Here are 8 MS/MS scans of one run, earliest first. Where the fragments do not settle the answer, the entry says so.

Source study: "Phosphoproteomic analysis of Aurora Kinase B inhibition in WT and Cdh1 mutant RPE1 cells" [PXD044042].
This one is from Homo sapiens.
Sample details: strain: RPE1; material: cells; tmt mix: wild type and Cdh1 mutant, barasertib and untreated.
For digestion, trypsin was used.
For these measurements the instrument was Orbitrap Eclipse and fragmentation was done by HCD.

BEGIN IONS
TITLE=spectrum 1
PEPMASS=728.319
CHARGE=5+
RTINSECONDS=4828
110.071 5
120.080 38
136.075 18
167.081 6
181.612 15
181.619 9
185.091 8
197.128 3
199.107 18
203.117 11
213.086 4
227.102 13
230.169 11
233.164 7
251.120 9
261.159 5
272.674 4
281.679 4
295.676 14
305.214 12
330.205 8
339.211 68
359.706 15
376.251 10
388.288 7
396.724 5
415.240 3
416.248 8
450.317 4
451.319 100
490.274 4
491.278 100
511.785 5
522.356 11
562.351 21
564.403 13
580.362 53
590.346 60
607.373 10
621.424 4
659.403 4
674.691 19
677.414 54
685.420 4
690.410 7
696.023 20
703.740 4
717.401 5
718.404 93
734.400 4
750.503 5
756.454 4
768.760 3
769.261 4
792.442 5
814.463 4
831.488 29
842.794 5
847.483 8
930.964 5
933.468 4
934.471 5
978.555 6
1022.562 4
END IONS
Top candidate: [TMTpro]-ADVQLFMDDDSYSHHS[Phospho]GLEY[Phospho]ADPEK[TMTpro] (outside chance); else [TMTpro]-ADVQLFMDDDS[Phospho]YSHHSGLEY[Phospho]ADPEK[TMTpro] (outside chance); else [TMTpro]-ADVQLFMDDDSYS[Phospho]HHSGLEY[Phospho]ADPEK[TMTpro] (outside chance); else [TMTpro]-ADVQLFMDDDS[Phospho]YSHHS[Phospho]GLEYADPEK[TMTpro] (outside chance)
The site of the modification is ambiguous.
Observed mass: 3636.559 Da
Peak labels, taking the likeliest candidate: 451.319 (y1+), 580.362 (y2+), 677.414 (y3+), 339.211 (y3++), 792.442 (y4+), 396.724 (y4++), 376.251 (b1+), 491.278 (b2+), 590.346 (b3+), 718.404 (b4+), 831.488 (b5+), 978.555 (b6+), 281.679 (y2-H2O++), 659.403 (y3-H2O+), 330.205 (y3-H2O++), 814.463 (b5-NH3+), 562.351 (a3+), 690.410 (a4+), 185.091 (int DP-CO), 199.107 (int PE-CO), 213.086 (int DP), 227.102 (int PE), 233.164 (int LF-CO), 261.159 (int LF), 110.071 (immonium H), 120.080 (immonium F), 136.075 (immonium Y), 305.214 (whole tag)

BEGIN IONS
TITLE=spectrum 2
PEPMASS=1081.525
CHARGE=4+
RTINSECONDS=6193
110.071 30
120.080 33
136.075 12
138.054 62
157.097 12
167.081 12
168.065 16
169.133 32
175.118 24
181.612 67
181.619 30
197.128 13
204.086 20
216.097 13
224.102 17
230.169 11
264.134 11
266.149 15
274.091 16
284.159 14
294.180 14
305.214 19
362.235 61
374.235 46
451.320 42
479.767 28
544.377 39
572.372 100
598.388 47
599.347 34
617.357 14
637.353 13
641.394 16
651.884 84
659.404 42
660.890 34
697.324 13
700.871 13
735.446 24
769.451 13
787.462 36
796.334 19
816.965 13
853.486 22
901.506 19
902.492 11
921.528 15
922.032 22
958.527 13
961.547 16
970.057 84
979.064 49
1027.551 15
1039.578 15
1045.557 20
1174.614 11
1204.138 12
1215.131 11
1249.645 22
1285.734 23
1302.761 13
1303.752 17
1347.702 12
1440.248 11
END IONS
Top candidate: [TMTpro]-GPLSQNGSFGPS[Phospho]PVSGGEC[Carbamidomethyl]SPPLTVEPPVRPLS[Phospho]ATLNR (uncertain); else [TMTpro]-GPLSQNGSFGPS[Phospho]PVSGGEC[Carbamidomethyl]SPPLTVEPPVRPLSAT[Phospho]LNR (outside chance); else [TMTpro]-GPLSQNGSFGPSPVS[Phospho]GGEC[Carbamidomethyl]SPPLTVEPPVRPLS[Phospho]ATLNR (outside chance); else [TMTpro]-GPLSQNGSFGPSPVS[Phospho]GGEC[Carbamidomethyl]SPPLTVEPPVRPLSAT[Phospho]LNR (outside chance)
The site of the modification is ambiguous.
Observed mass: 4322.071 Da
Peak labels, taking the likeliest candidate: 175.118 (y1+), 700.871 (y12++), 362.235 (b1+), 572.372 (b3+), 659.404 (b4+), 787.462 (b5+), 901.506 (b6+), 958.527 (b7+), 1045.557 (b8+), 1249.645 (b10+), 853.486 (y8-H3PO4+), 1302.761 (y12-H3PO4+), 651.884 (y12-H3PO4++), 921.528 (y17-H3PO4++), 970.057 (y18-H3PO4++), 1215.131 (y23-H3PO4++), 641.394 (b4-H2O+), 769.451 (b5-H2O+), 1027.551 (b8-H2O+), 1174.614 (b9-H2O+), 544.377 (a3+), 169.133 (int PV-CO), 197.128 (int PV), 216.097 (int SQ), 266.149 (int PVS-H2O), 284.159 (int PVS), 294.180 (int PPV), 637.353 (int PPLTVE), 120.080 (immonium F), 305.214 (whole tag), 922.032 (y17-H3PO4++ isotope)

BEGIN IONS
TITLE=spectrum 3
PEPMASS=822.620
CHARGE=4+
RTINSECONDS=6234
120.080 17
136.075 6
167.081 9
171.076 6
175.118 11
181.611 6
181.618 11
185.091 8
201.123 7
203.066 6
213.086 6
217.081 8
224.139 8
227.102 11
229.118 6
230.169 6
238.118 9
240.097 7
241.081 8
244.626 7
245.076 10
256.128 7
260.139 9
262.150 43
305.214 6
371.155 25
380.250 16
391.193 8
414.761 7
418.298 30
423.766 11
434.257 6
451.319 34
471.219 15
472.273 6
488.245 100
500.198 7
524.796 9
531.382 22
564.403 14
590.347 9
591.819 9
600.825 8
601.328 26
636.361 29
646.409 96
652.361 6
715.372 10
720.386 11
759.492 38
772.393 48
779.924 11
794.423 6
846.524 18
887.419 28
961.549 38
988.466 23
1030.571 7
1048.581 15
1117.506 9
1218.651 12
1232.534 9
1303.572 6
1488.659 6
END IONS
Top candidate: [TMTpro]-LLDLSDSTS[Phospho]VAS[Phospho]FPSADETDGNLPESR (outside chance); else [TMTpro]-LLDLSDSTS[Phospho]VASFPS[Phospho]ADETDGNLPESR (outside chance); else [TMTpro]-LLDLSDSTSVAS[Phospho]FPS[Phospho]ADETDGNLPESR (outside chance); else [TMTpro]-LLDLSDST[Phospho]SVAS[Phospho]FPSADETDGNLPESR (outside chance)
The site of the modification is ambiguous.
Observed mass: 3286.451 Da
Peak labels, taking the likeliest candidate: 175.118 (y1+), 262.150 (y2+), 391.193 (y3+), 488.245 (y4+), 244.626 (y4++), 601.328 (y5+), 715.372 (y6+), 772.393 (y7+), 887.419 (y8+), 988.466 (y9+), 1117.506 (y10+), 1232.534 (y11+), 1303.572 (y12+), 418.298 (b1+), 531.382 (b2+), 646.409 (b3+), 759.492 (b4+), 846.524 (b5+), 961.549 (b6+), 1048.581 (b7+), 471.219 (y4-NH3+), 1030.571 (b7-H2O+), 1218.651 (b9-H3PO4+), 167.081 (int PS-H2O), 185.091 (int PS), 201.123 (int LS), 203.066 (int SD), 217.081 (int TD), 227.102 (int PE), 229.118 (int LD), 238.118 (int PSA-H2O), 245.076 (int DE), 256.128 (int PSA), 371.155 (int PSAD), 500.198 (int PSADE), 120.080 (immonium F), 305.214 (whole tag)

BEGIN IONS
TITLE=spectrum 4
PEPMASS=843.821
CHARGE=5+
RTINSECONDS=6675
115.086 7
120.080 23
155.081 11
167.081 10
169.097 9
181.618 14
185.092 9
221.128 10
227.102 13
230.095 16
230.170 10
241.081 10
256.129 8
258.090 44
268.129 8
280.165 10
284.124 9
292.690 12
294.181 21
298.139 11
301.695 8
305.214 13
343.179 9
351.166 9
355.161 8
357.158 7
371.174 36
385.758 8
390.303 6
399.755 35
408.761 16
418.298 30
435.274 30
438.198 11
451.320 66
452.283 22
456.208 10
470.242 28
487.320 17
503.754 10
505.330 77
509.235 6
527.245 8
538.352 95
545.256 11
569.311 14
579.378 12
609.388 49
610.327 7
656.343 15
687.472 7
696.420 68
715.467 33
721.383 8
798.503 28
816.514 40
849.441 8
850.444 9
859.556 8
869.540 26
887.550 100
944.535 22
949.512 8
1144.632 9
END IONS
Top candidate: [TMTpro]-LSPLTAPC[Carbamidomethyl]IVVS[Phospho]PSTTASPAEGTSSDSC[Carbamidomethyl]LTFSASK[TMTpro] (uncertain); else [TMTpro]-LSPLTAPC[Carbamidomethyl]IVVSPSTTAS[Phospho]PAEGTSSDSC[Carbamidomethyl]LTFSASK[TMTpro] (outside chance); else [TMTpro]-LSPLTAPC[Carbamidomethyl]IVVSPS[Phospho]TTASPAEGTSSDSC[Carbamidomethyl]LTFSASK[TMTpro] (outside chance)
The site of the modification is ambiguous.
Observed mass: 4214.069 Da
Peak labels, taking the likeliest candidate: 451.320 (y1+), 538.352 (y2+), 609.388 (y3+), 696.420 (y4+), 944.535 (y6+), 418.298 (b1+), 505.330 (b2+), 715.467 (b4+), 816.514 (b5+), 887.550 (b6+), 1144.632 (b8+), 487.320 (b2-H2O+), 798.503 (b5-H2O+), 869.540 (b6-H2O+), 390.303 (a1+), 687.472 (a4+), 859.556 (a6+), 167.081 (int SP-H2O), 169.097 (int AP), 185.092 (int SP), 230.095 (int PC[Carbamidomethyl]-CO), 256.129 (int ASP), 258.090 (int PC[Carbamidomethyl]), 298.139 (int PAE), 355.161 (int PAEG), 371.174 (int PC[Carbamidomethyl]I), 456.208 (int PAEGT), 470.242 (int PC[Carbamidomethyl]IV), 545.256 (int PSTTAS), 569.311 (int PC[Carbamidomethyl]IVV), 120.080 (immonium F), 305.214 (whole tag)

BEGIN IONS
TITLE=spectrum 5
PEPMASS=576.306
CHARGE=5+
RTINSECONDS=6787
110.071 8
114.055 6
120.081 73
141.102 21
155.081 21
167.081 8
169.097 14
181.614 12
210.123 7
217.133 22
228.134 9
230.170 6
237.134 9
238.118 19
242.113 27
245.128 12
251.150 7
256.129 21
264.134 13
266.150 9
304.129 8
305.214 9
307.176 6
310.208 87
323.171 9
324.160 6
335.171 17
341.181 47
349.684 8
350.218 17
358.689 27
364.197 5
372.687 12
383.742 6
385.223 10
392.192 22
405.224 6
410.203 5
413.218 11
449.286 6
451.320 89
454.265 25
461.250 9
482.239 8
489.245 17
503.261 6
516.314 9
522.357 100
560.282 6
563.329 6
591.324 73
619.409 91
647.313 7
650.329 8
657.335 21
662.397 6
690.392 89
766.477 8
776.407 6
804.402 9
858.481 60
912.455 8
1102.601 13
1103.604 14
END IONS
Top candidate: [Acetyl]-AQVLHVPAPFPGTPGPAS[Phospho]PPAFPAK[TMTpro] (uncertain); else [Acetyl]-AQVLHVPAPFPGT[Phospho]PGPASPPAFPAK[TMTpro] (uncertain)
The site of the modification is ambiguous.
Observed mass: 2876.494 Da
Peak labels, taking the likeliest candidate: 451.320 (y1+), 522.357 (y2+), 619.409 (y3+), 310.208 (y3++), 766.477 (y4+), 383.742 (y4++), 516.314 (y7++), 114.055 (b1+), 242.113 (b2+), 341.181 (b3+), 454.265 (b4+), 591.324 (b5+), 690.392 (b6+), 858.481 (b8+), 1102.601 (b10+), 323.171 (b3-H2O+), 385.223 (b7-H2O++), 563.329 (a5+), 662.397 (a6+), 141.102 (int PA-CO), 155.081 (int PG), 169.097 (int PA), 217.133 (int PF-CO), 228.134 (int QV), 237.134 (int HV), 238.118 (int PGT-H2O), 245.128 (int PF), 251.150 (int LH), 256.129 (int PGT), 266.150 (int PAP), 350.218 (int VLH), 405.224 (int HVPA), 410.203 (int PGTPG), 413.218 (int PAPF), 449.286 (int VLHV), 110.071 (immonium H), 120.081 (immonium F), 305.214 (whole tag), 1103.604 (b10+ isotope)

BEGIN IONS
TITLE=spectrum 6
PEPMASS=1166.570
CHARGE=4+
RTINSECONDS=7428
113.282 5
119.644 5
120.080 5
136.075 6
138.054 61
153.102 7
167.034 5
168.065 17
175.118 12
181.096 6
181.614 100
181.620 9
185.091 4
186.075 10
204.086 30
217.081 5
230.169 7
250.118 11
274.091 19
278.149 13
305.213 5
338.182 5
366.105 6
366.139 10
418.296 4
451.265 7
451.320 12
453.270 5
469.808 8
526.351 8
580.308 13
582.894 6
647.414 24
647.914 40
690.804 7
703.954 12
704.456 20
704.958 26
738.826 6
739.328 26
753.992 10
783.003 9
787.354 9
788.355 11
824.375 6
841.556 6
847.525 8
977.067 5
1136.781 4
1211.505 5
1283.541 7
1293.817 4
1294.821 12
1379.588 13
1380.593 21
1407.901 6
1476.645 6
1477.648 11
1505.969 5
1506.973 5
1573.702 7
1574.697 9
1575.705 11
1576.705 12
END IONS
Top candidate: [TMTpro]-RPAVLPLLELVGESGNNTSTDGSLPST[Phospho]PPPAEEEEDELYR (outside chance); else [TMTpro]-RPAVLPLLELVGESGNNTSTDGSLPS[Phospho]TPPPAEEEEDELYR (outside chance); else [TMTpro]-RPAVLPLLELVGESGNNTSTDGS[Phospho]LPSTPPPAEEEEDELYR (outside chance); else [TMTpro]-RPAVLPLLELVGESGNNTS[Phospho]TDGSLPSTPPPAEEEEDELYR (outside chance)
The site of the modification is ambiguous.
Observed mass: 4662.251 Da
Peak labels, taking the likeliest candidate: 175.118 (y1+), 338.182 (y2+), 451.265 (y3+), 580.308 (y4+), 824.375 (y6+), 1211.505 (y9+), 1379.588 (y11+), 1476.645 (y12+), 738.826 (y12++), 1573.702 (y13+), 787.354 (y13++), 841.556 (b5+), 469.808 (b6++), 526.351 (b7++), 582.894 (b8++), 1293.817 (b9+), 647.414 (b9++), 703.954 (b10++), 1505.969 (b11+), 366.105 (int PST[Phospho]), 453.270 (int PLLE), 136.075 (immonium Y), 305.213 (whole tag), 704.456 (b10++ isotope), 704.958 (b10++ 2nd isotope), 1380.593 (y11+ isotope), 1506.973 (b11+ isotope), 1574.697 (y13+ isotope), 1575.705 (y13+ 2nd isotope), 1576.705 (y13+ 3rd isotope)

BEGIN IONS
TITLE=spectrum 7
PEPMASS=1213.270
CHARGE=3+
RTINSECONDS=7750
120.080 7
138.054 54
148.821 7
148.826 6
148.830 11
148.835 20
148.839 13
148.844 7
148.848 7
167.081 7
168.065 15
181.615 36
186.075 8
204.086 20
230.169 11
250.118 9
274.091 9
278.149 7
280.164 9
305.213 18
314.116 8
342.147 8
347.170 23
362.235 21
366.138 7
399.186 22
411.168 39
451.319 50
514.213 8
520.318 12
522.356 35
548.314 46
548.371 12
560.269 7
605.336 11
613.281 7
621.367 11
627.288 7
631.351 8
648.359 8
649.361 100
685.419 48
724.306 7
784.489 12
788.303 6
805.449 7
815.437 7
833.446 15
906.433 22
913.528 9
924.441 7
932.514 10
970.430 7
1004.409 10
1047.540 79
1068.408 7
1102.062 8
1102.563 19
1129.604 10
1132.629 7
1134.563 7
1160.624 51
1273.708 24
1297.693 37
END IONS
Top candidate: [TMTpro]-GWTPSVDLLPPM[Oxidation]S[Phospho]PLSFDPASEEVYAK[TMTpro] (favoured); else [TMTpro]-GWTPSVDLLPPM[Oxidation]SPLS[Phospho]FDPASEEVYAK[TMTpro] (outside chance)
The site of the modification is ambiguous.
Observed mass: 3636.788 Da
Peak labels, taking the likeliest candidate: 451.319 (y1+), 522.356 (y2+), 685.419 (y3+), 784.489 (y4+), 913.528 (y5+), 1129.604 (y7+), 1297.693 (y9+), 362.235 (b1+), 548.314 (b2+), 649.361 (b3+), 833.446 (b5+), 932.514 (b6+), 1047.540 (b7+), 1160.624 (b8+), 1273.708 (b9+), 631.351 (b3-H2O+), 815.437 (b5-H2O+), 520.318 (a2+), 621.367 (a3+), 805.449 (a5+), 1132.629 (a8+), 342.147 (int PPM[Oxidation]), 399.186 (int PSVD), 514.213 (int PASEE), 560.269 (int PLSFD), 613.281 (int PASEEV), 120.080 (immonium F), 305.213 (whole tag)

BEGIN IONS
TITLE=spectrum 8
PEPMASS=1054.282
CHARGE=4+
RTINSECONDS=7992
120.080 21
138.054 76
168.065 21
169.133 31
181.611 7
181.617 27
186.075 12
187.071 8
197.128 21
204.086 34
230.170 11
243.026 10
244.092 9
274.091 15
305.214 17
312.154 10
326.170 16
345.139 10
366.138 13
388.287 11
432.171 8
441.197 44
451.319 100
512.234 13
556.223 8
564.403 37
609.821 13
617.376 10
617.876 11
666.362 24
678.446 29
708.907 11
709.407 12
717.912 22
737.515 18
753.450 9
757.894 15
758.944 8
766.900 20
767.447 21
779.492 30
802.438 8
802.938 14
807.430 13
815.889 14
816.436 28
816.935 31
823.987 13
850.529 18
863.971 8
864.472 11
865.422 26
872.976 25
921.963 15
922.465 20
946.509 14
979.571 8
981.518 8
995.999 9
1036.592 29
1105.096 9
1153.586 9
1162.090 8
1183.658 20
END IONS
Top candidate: [TMTpro]-K[TMTpro]SS[Phospho]TGS[Phospho]ISNVLFSTQDPVEDAVFGEATNLK[TMTpro] (outside chance); else [TMTpro]-K[TMTpro]S[Phospho]STGS[Phospho]ISNVLFSTQDPVEDAVFGEATNLK[TMTpro] (outside chance); else [TMTpro]-K[TMTpro]S[Phospho]S[Phospho]TGSISNVLFSTQDPVEDAVFGEATNLK[TMTpro] (outside chance); else [TMTpro]-K[TMTpro]SST[Phospho]GS[Phospho]ISNVLFSTQDPVEDAVFGEATNLK[TMTpro] (outside chance)
The site of the modification is ambiguous.
Observed mass: 4213.099 Da
Peak labels, taking the likeliest candidate: 451.319 (y1+), 564.403 (y2+), 678.446 (y3+), 779.492 (y4+), 850.529 (y5+), 979.571 (y6+), 1036.592 (y7+), 1183.658 (y8+), 737.515 (b1+), 815.889 (b9++), 865.422 (b10++), 921.963 (b11++), 609.821 (b6-H3PO4++), 666.362 (b7-H3PO4++), 766.900 (b9-H3PO4++), 816.436 (b10-H3PO4++), 872.976 (b11-H3PO4++), 946.509 (b12-H3PO4++), 1162.090 (b16-H3PO4++), 169.133 (int PV-CO), 187.071 (int DA), 197.128 (int PV), 244.092 (int QD), 312.154 (int DPV), 326.170 (int PVE), 345.139 (int TQD), 432.171 (int STQD), 441.197 (int DPVE), 512.234 (int PVEDA), 120.080 (immonium F), 305.214 (whole tag), 816.935 (b10-H3PO4++ isotope), 922.465 (b11++ isotope)